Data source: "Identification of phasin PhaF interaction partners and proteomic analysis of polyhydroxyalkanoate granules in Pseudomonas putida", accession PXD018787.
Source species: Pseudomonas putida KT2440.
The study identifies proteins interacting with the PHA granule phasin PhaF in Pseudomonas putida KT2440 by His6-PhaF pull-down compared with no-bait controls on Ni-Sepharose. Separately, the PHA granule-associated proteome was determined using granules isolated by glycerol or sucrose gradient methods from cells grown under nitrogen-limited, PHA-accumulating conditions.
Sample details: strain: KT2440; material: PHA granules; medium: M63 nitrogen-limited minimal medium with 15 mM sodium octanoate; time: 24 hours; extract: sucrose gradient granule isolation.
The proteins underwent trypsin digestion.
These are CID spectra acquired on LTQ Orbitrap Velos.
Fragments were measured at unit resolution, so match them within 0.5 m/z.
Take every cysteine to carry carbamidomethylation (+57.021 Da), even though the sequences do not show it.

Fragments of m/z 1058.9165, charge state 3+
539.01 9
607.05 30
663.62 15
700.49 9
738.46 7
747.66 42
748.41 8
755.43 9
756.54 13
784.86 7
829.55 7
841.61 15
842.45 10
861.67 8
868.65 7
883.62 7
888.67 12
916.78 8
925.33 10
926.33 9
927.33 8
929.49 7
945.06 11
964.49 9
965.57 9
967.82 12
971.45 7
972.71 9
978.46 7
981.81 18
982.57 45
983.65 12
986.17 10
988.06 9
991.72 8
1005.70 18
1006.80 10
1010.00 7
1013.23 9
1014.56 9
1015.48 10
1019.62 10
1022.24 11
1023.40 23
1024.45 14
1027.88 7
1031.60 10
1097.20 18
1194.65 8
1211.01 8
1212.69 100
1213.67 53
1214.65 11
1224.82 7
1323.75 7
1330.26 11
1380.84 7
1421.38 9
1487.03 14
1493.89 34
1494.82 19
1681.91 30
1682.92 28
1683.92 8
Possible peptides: {"TAVAAQNVQVSSGQLGGLPALPGTQLNATIIGK": "90%"}
Mods: none | Calculated mass: 3173.7408 Da | Precursor error: -4.1 ppm | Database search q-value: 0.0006 | From protein: Probable efflux pump membrane transporter TtgB (ttgB, Q88N31) | Location: 205-237
Interpreted peaks: 1212.69 -> y12 | 982.57 -> b10 | 747.66 -> y15^2 or b16-H2O^2 | 1493.89 -> y15 | 1681.91 -> b18 | 607.05 -> y12^2 | 1682.92 -> b18 iso1 | 1494.82 -> y15 iso1 | 981.81 -> y20^2 | 1097.20 -> y23^2 | 663.62 -> y13^2 | 841.61 -> b18^2 | 756.54 -> b16^2 | 983.65 -> b10 iso1 | 964.49 -> b10-H2O | 755.43 -> b8 | 972.71 -> y20-H2O^2 | 1211.01 -> y25^2 | 1194.65 -> y12-H2O | 784.86 -> b17^2 | 883.62 -> b9 | 829.55 -> y8 | 1010.00 -> y21^2 | 1323.75 -> b14-H2O